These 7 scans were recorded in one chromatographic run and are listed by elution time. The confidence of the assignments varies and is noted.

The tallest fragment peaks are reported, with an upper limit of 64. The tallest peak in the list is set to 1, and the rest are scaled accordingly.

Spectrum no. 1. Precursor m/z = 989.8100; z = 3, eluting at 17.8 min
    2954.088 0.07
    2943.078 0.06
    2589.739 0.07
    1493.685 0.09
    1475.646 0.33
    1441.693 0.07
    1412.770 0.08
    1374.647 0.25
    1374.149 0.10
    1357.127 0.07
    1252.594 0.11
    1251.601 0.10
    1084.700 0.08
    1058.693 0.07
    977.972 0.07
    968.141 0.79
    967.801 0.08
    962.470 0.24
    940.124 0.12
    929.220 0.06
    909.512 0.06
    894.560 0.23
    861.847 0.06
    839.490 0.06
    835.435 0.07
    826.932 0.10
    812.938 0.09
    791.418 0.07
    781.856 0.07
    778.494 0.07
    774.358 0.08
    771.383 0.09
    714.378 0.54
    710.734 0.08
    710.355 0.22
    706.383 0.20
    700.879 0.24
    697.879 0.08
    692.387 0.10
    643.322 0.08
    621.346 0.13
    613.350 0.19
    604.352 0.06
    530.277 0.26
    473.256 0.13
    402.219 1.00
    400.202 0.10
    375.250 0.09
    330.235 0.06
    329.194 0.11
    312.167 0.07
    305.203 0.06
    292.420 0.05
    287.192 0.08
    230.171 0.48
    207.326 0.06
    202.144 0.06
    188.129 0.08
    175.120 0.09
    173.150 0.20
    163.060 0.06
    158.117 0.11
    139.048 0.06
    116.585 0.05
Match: [TMT6plex]-GDAGP[Oxidation]AGPK[TMT6plex]GEP[Oxidation]GSPGENGAP[Oxidation]GQM[Oxidation]GPR [25%] or [TMT6plex]-GDAGP[Oxidation]AGPK[TMT6plex]GEPGSP[Oxidation]GENGAP[Oxidation]GQM[Oxidation]GPR [10%] or anything else [65%]
Too few site-determining ions to place the modification firmly.
Explained peaks for the leading candidate:
    2954.088 0.07 "?"
    2943.078 0.06 "?"
    2589.739 0.07 "?"
    1493.685 0.09 "?"
    1475.646 0.33 "?"
    1441.693 0.07 "?"
    1412.770 0.08 "?"
    1374.647 0.25 "?"
    1374.149 0.10 "?"
    1357.127 0.07 "?"
    1252.594 0.11 "?"
    1251.601 0.10 "?"
    1084.700 0.08 "?"
    1058.693 0.07 "?"
    977.972 0.07 "?"
    968.141 0.79 "?"
    967.801 0.08 "?"
    962.470 0.24 "?"
    940.124 0.12 "?"
    929.220 0.06 "?"
    909.512 0.06 "?"
    894.560 0.23 "?"
    861.847 0.06 "?"
    839.490 0.06 "?"
    835.435 0.07 "?"
    826.932 0.10 "?"
    812.938 0.09 "?"
    791.418 0.07 "b13++"
    781.856 0.07 "?"
    778.494 0.07 "?"
    774.358 0.08 "y7"
    771.383 0.09 "b7"
    714.378 0.54 "?"
    710.734 0.08 "?"
    710.355 0.22 "y7-CH4SO"
    706.383 0.20 "b11++"
    700.879 0.24 "?"
    697.879 0.08 "?"
    692.387 0.10 "?"
    643.322 0.08 "b5"
    621.346 0.13 "?"
    613.350 0.19 "b9++"
    604.352 0.06 "?"
    530.277 0.26 "b4"
    473.256 0.13 "b3"
    402.219 1.00 "b2"
    400.202 0.10 "?"
    375.250 0.09 "?"
    330.235 0.06 "?"
    329.194 0.11 "y3"
    312.167 0.07 "y3-NH3"
    305.203 0.06 "?"
    292.420 0.05 "?"
    287.192 0.08 "b1"
    230.171 0.48 "cleaved tag"
    207.326 0.06 "?"
    202.144 0.06 "?"
    188.129 0.08 "?"
    175.120 0.09 "y1"
    173.150 0.20 "?"
    163.060 0.06 "?"
    158.117 0.11 "?"
    139.048 0.06 "?"
    116.585 0.05 "?"

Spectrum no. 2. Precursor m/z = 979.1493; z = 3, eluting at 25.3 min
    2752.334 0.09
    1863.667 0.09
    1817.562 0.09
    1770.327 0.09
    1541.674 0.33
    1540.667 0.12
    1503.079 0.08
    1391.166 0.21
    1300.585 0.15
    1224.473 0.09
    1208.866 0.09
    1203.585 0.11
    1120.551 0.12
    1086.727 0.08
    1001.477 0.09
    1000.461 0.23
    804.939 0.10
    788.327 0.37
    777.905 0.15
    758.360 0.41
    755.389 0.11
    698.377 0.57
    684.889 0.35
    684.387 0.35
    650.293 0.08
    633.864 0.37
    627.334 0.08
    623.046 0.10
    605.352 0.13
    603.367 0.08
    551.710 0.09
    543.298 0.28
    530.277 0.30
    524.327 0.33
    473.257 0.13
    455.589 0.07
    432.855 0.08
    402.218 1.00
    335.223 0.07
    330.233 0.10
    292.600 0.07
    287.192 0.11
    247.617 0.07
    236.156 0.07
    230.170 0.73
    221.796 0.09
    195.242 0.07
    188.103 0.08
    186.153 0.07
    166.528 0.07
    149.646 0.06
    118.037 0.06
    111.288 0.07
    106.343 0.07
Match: [TMT6plex]-GDAGPAGPK[TMT6plex]GEPGSP[Oxidation]GENGAP[Oxidation]GQMGPR [35%] or [TMT6plex]-GDAGPAGPK[TMT6plex]GEPGSP[Oxidation]GENGAPGQM[Oxidation]GPR [25%] or [TMT6plex]-GDAGPAGPK[TMT6plex]GEP[Oxidation]GSPGENGAP[Oxidation]GQMGPR [10%] or [TMT6plex]-GDAGPAGPK[TMT6plex]GEP[Oxidation]GSPGENGAPGQM[Oxidation]GPR [5%] or anything else [25%]
Too few site-determining ions to place the modification firmly.
Explained peaks for the leading candidate:
    2752.334 0.09 "?"
    1863.667 0.09 "?"
    1817.562 0.09 "?"
    1770.327 0.09 "?"
    1541.674 0.33 "?"
    1540.667 0.12 "y16"
    1503.079 0.08 "?"
    1391.166 0.21 "?"
    1300.585 0.15 "?"
    1224.473 0.09 "?"
    1208.866 0.09 "?"
    1203.585 0.11 "y23++"
    1120.551 0.12 "?"
    1086.727 0.08 "?"
    1001.477 0.09 "?"
    1000.461 0.23 "y10"
    804.939 0.10 "?"
    788.327 0.37 "?"
    777.905 0.15 "?"
    758.360 0.41 "y7"
    755.389 0.11 "b7"
    698.377 0.57 "?"
    684.889 0.35 "?"
    684.387 0.35 "?"
    650.293 0.08 "y13++"
    633.864 0.37 "b10++"
    627.334 0.08 "b5"
    623.046 0.10 "?"
    605.352 0.13 "b9++"
    603.367 0.08 "?"
    551.710 0.09 "?"
    543.298 0.28 "?"
    530.277 0.30 "b4"
    524.327 0.33 "?"
    473.257 0.13 "b3"
    455.589 0.07 "?"
    432.855 0.08 "?"
    402.218 1.00 "b2"
    335.223 0.07 "?"
    330.233 0.10 "?"
    292.600 0.07 "?"
    287.192 0.11 "b1"
    247.617 0.07 "?"
    236.156 0.07 "?"
    230.170 0.73 "cleaved tag"
    221.796 0.09 "?"
    195.242 0.07 "?"
    188.103 0.08 "?"
    186.153 0.07 "?"
    166.528 0.07 "?"
    149.646 0.06 "?"
    118.037 0.06 "?"
    111.288 0.07 "?"
    106.343 0.07 "?"

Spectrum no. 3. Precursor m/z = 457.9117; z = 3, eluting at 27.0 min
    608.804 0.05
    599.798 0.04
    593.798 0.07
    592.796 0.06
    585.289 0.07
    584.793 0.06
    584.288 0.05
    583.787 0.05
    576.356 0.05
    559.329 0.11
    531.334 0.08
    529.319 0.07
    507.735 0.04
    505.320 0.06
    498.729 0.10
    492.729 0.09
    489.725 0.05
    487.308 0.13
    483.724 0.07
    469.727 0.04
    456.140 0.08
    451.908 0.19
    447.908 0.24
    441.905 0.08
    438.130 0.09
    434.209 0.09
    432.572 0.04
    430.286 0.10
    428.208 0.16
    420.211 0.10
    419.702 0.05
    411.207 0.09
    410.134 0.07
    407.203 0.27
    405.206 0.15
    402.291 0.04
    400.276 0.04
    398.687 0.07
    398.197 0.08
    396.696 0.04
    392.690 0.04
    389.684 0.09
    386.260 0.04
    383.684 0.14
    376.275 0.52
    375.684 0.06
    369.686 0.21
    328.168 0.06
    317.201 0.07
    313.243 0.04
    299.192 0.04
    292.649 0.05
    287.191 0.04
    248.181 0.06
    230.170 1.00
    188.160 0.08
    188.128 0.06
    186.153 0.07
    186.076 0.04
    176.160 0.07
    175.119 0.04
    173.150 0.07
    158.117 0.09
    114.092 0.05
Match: no peptide assigned

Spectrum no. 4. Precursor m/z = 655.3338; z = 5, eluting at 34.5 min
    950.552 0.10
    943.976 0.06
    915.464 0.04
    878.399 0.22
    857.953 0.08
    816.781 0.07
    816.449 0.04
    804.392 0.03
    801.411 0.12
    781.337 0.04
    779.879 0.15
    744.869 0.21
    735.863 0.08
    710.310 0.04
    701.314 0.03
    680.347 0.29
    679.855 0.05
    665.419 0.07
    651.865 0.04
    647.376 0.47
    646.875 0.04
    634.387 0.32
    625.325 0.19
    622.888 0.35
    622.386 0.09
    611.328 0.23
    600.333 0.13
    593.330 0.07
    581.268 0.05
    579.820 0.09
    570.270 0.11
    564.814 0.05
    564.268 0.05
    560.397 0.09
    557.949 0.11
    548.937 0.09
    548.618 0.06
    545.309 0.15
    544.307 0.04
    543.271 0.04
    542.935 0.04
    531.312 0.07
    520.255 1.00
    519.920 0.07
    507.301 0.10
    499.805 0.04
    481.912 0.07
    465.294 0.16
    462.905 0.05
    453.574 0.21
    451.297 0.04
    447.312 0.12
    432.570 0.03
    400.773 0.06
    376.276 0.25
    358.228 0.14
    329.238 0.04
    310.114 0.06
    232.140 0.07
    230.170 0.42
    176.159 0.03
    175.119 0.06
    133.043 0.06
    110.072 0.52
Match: [TMT6plex]-VNK[TMT6plex]EC[Carbamidomethyl]C[Carbamidomethyl]HGDLLEC[Carbamidomethyl]ADD[Dehydrated]RAELAK[TMT6plex] [60%] or [TMT6plex]-VNK[TMT6plex]EC[Carbamidomethyl]C[Carbamidomethyl]HGDLLEC[Carbamidomethyl]AD[Dehydrated]DRAELAK[TMT6plex] [15%] or [TMT6plex]-VNK[TMT6plex]EC[Carbamidomethyl]C[Carbamidomethyl]HGDLLEC[Carbamidomethyl]ADDRAE[Dehydrated]LAK[TMT6plex] [10%] or anything else [15%]
Too few site-determining ions to place the modification firmly.
Explained peaks for the leading candidate:
    950.552 0.10 "?"
    943.976 0.06 "y15++"
    915.464 0.04 "y14++"
    878.399 0.22 "?"
    857.953 0.08 "y13++"
    816.781 0.07 "?"
    816.449 0.04 "?"
    804.392 0.03 "?"
    801.411 0.12 "y12++"
    781.337 0.04 "?"
    779.879 0.15 "b9++"
    744.869 0.21 "y11++"
    735.863 0.08 "y11-H2O++"
    710.310 0.04 "?"
    701.314 0.03 "?"
    680.347 0.29 "y10++"
    679.855 0.05 "?"
    665.419 0.07 "?"
    651.865 0.04 "?"
    647.376 0.47 "?"
    646.875 0.04 "?"
    634.387 0.32 "?"
    625.325 0.19 "b6++"
    622.888 0.35 "?"
    622.386 0.09 "?"
    611.328 0.23 "?"
    600.333 0.13 "y9++"
    593.330 0.07 "?"
    581.268 0.05 "?"
    579.820 0.09 "?"
    570.270 0.11 "?"
    564.814 0.05 "y8++"
    564.268 0.05 "?"
    560.397 0.09 "y3"
    557.949 0.11 "b10+++"
    548.937 0.09 "?"
    548.618 0.06 "?"
    545.309 0.15 "b5++"
    544.307 0.04 "?"
    543.271 0.04 "?"
    542.935 0.04 "?"
    531.312 0.07 "?"
    520.255 1.00 "b9+++"
    519.920 0.07 "?"
    507.301 0.10 "y7++"
    499.805 0.04 "?"
    481.912 0.07 "b8+++"
    465.294 0.16 "b4++"
    462.905 0.05 "b7+++"
    453.574 0.21 "?"
    451.297 0.04 "?"
    447.312 0.12 "y2"
    432.570 0.03 "?"
    400.773 0.06 "b3++"
    376.276 0.25 "y1"
    358.228 0.14 "?"
    329.238 0.04 "b1"
    310.114 0.06 "HGD internal"
    232.140 0.07 "?"
    230.170 0.42 "cleaved tag"
    176.159 0.03 "?"
    175.119 0.06 "?"
    133.043 0.06 "C(cam) immonium"
    110.072 0.52 "H immonium"

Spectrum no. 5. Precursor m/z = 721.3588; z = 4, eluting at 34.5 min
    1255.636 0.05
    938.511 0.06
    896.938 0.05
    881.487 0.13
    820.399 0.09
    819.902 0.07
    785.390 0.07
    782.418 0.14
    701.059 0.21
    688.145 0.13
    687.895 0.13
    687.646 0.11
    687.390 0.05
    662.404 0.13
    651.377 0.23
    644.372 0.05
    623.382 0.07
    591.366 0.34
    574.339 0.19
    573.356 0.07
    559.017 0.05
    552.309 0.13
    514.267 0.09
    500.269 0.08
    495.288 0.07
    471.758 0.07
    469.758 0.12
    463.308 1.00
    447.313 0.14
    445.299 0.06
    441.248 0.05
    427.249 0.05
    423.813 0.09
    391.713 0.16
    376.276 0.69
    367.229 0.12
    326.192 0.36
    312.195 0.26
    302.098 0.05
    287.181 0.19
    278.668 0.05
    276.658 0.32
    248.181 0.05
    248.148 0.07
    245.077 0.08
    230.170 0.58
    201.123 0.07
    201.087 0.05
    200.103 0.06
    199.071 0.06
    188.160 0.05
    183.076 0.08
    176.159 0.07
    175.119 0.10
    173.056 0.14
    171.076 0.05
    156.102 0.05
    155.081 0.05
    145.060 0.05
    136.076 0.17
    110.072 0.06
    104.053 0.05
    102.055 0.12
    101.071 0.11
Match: [TMT6plex]-HQGVMVGIM[Oxidation]VGMGQK[TMT6plex]DSYVGDEA [40%] or [TMT6plex]-HQGVMVGIMVGM[Oxidation]GQK[TMT6plex]DSYVGDEA [30%] or anything else [30%]
Too few site-determining ions to place the modification firmly.
Explained peaks for the leading candidate:
    1255.636 0.05 "?"
    938.511 0.06 "b7"
    896.938 0.05 "?"
    881.487 0.13 "b6"
    820.399 0.09 "?"
    819.902 0.07 "?"
    785.390 0.07 "?"
    782.418 0.14 "b5"
    701.059 0.21 "?"
    688.145 0.13 "?"
    687.895 0.13 "?"
    687.646 0.11 "?"
    687.390 0.05 "?"
    662.404 0.13 "?"
    651.377 0.23 "b4"
    644.372 0.05 "?"
    623.382 0.07 "a4"
    591.366 0.34 "?"
    574.339 0.19 "?"
    573.356 0.07 "?"
    559.017 0.05 "?"
    552.309 0.13 "b3"
    514.267 0.09 "?"
    500.269 0.08 "?"
    495.288 0.07 "b2"
    471.758 0.07 "?"
    469.758 0.12 "b7++"
    463.308 1.00 "?"
    447.313 0.14 "?"
    445.299 0.06 "?"
    441.248 0.05 "b6++"
    427.249 0.05 "?"
    423.813 0.09 "?"
    391.713 0.16 "b5++"
    376.276 0.69 "?"
    367.229 0.12 "b1"
    326.192 0.36 "b4++"
    312.195 0.26 "?"
    302.098 0.05 "GDE internal"
    287.181 0.19 "?"
    278.668 0.05 "?"
    276.658 0.32 "b3++"
    248.181 0.05 "?"
    248.148 0.07 "b2++"
    245.077 0.08 "?"
    230.170 0.58 "cleaved tag"
    201.123 0.07 "?"
    201.087 0.05 "y2-H2O"
    200.103 0.06 "?"
    199.071 0.06 "?"
    188.160 0.05 "?"
    183.076 0.08 "?"
    176.159 0.07 "?"
    175.119 0.10 "?"
    173.056 0.14 "?"
    171.076 0.05 "?"
    156.102 0.05 "?"
    155.081 0.05 "?"
    145.060 0.05 "?"
    136.076 0.17 "Y immonium"
    110.072 0.06 "H immonium"
    104.053 0.05 "M immonium"
    102.055 0.12 "E immonium"
    101.071 0.11 "Q immonium"

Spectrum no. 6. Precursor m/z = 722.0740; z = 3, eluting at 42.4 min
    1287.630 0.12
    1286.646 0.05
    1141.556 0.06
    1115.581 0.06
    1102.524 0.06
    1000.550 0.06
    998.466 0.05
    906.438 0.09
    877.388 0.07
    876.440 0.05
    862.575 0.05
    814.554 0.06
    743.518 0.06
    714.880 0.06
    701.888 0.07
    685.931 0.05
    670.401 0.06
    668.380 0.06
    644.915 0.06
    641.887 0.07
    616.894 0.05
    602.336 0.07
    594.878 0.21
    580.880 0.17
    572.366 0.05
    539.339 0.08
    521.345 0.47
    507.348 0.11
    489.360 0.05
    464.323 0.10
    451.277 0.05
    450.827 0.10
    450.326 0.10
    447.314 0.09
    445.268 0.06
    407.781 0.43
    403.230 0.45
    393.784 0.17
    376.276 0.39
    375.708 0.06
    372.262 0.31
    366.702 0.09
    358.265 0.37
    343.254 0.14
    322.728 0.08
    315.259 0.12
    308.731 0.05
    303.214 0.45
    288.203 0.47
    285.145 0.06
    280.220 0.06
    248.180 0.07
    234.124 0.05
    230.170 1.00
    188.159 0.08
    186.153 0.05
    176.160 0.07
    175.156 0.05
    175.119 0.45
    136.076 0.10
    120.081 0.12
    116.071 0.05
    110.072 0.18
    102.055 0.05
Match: [TMT6plex]-K[TMT6plex]GVAINFVTEEDK[Succinyl]R [80%] or anything else [20%]
Explained peaks:
    1287.630 0.12 "?"
    1286.646 0.05 "?"
    1141.556 0.06 "?"
    1115.581 0.06 "?"
    1102.524 0.06 "?"
    1000.550 0.06 "?"
    998.466 0.05 "?"
    906.438 0.09 "?"
    877.388 0.07 "y6"
    876.440 0.05 "?"
    862.575 0.05 "?"
    814.554 0.06 "b4"
    743.518 0.06 "b3"
    714.880 0.06 "?"
    701.888 0.07 "?"
    685.931 0.05 "b9-H2O++"
    670.401 0.06 "?"
    668.380 0.06 "?"
    644.915 0.06 "?"
    641.887 0.07 "?"
    616.894 0.05 "?"
    602.336 0.07 "?"
    594.878 0.21 "b7++"
    580.880 0.17 "?"
    572.366 0.05 "?"
    539.339 0.08 "?"
    521.345 0.47 "b6++"
    507.348 0.11 "?"
    489.360 0.05 "?"
    464.323 0.10 "b5++"
    451.277 0.05 "?"
    450.827 0.10 "?"
    450.326 0.10 "?"
    447.314 0.09 "?"
    445.268 0.06 "?"
    407.781 0.43 "b4++"
    403.230 0.45 "y2"
    393.784 0.17 "?"
    376.276 0.39 "?"
    375.708 0.06 "?"
    372.262 0.31 "b3++"
    366.702 0.09 "?"
    358.265 0.37 "?"
    343.254 0.14 "?"
    322.728 0.08 "b2++"
    315.259 0.12 "?"
    308.731 0.05 "?"
    303.214 0.45 "?"
    288.203 0.47 "?"
    285.145 0.06 "?"
    280.220 0.06 "?"
    248.180 0.07 "?"
    234.124 0.05 "?"
    230.170 1.00 "cleaved tag"
    188.159 0.08 "?"
    186.153 0.05 "?"
    176.160 0.07 "?"
    175.156 0.05 "?"
    175.119 0.45 "y1"
    136.076 0.10 "?"
    120.081 0.12 "F immonium"
    116.071 0.05 "?"
    110.072 0.18 "?"
    102.055 0.05 "E immonium"

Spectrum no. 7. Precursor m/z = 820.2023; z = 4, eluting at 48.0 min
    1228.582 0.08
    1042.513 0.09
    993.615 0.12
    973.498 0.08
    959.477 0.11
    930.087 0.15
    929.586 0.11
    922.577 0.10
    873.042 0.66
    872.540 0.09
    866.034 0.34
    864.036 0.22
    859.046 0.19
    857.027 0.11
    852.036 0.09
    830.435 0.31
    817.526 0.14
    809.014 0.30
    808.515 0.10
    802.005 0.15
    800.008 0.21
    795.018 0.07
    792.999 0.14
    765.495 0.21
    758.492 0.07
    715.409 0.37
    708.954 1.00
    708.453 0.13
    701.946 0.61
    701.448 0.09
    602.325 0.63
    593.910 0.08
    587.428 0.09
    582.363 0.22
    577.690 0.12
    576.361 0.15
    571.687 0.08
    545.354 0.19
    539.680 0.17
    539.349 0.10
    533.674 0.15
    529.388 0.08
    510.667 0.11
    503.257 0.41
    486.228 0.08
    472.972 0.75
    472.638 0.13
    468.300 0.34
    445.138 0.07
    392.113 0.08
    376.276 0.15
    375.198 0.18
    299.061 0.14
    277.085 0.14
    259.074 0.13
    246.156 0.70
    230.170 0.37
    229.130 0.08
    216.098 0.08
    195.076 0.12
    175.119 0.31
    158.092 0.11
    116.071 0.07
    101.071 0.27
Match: no peptide assigned

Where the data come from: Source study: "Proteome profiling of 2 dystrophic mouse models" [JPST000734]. The material is from Mus musculus. The sample: strain: C57BL/6 background; material: tibialis anterior muscle; health: mixed: healthy and Duchenne muscular dystrophy models; multiplexed genotypes: wild type, mdx, mdx52 (3 mice each); fraction: IEF fraction 56. Protease: trypsin. Instrument = Q Exactive; fragmentation = HCD.